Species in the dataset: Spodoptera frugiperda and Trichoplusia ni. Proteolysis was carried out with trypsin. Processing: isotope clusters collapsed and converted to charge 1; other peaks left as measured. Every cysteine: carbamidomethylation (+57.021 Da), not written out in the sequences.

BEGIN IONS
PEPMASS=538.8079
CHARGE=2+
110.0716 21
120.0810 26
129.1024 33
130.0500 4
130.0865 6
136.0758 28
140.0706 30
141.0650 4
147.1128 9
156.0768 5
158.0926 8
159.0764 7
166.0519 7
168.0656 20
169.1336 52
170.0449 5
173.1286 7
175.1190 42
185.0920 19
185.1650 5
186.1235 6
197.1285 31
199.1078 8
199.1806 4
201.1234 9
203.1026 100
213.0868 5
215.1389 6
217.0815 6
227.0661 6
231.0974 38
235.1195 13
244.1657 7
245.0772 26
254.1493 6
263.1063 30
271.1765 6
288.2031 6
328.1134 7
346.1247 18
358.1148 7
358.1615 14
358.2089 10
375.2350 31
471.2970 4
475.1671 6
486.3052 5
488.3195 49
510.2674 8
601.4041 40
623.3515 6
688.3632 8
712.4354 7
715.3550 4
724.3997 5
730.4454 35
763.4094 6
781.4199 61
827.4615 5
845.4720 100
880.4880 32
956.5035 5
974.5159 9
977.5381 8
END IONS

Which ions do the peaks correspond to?
781.4199 [y7], 169.1336 [a2], 175.1190 [y1], 880.4880 [y8], 197.1285 [b2], 120.0810 [imm. F], 977.5381 [y9], 158.0926 [y1-NH3], 510.2674 [y4], 623.3515 [y5], 763.4094 [y7-H2O], 254.1493 [int. PVG], 724.3997 [y6]

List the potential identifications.
VPVGTLTFSR
Match probability: 0.99

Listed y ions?
y1, y4, y5, y6, y7, y8 and y9.

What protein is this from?
poly(ADP-ribose) glycohydrolase (LOC118265627, A0A9R0E990, Spodoptera frugiperda), residues 285 to 294; number of other genes with the same peptide: 1.

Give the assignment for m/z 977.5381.
The annotation at m/z 977.5381 is y9, which stands for the last 9 residues (PVGTLTFSR), charge 1+.